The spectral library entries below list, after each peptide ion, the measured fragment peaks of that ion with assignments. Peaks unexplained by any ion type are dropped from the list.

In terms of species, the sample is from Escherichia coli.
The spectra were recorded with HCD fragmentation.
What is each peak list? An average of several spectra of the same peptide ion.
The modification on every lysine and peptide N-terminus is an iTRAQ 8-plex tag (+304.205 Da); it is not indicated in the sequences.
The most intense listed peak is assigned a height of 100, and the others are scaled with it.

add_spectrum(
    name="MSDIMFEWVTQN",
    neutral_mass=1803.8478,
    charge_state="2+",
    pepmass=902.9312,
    mzs=np.array([101.072,102.056,104.054,133.062,159.093,201.125,212.105,230.115,243.111,244.094,261.122,277.121,305.211,345.143,362.171,436.254,523.291,638.314,751.399,854.441,882.441,1029.512,1130.558,1158.556,1316.641,1344.634]),
    intensities=np.array([9.8,7.0,7.8,4.8,100.0,6.9,5.2,40.0,23.9,15.8,10.2,6.8,8.9,8.3,9.2,14.8,4.3,40.6,27.4,3.9,31.7,14.8,5.8,41.6,4.8,7.1]),
    ann=["imm. Q","imm. E","imm. M","y1","imm. W","VT internal","TQ-H2O internal","TQ internal","y2-H2O","y2-NH3","y2","FE internal","whole tag","y3-NH3","y3","b1","b2","b3","b4","a5","b5","b6","a7","b7","a8","b8"]
)
Posterior probability: 0.99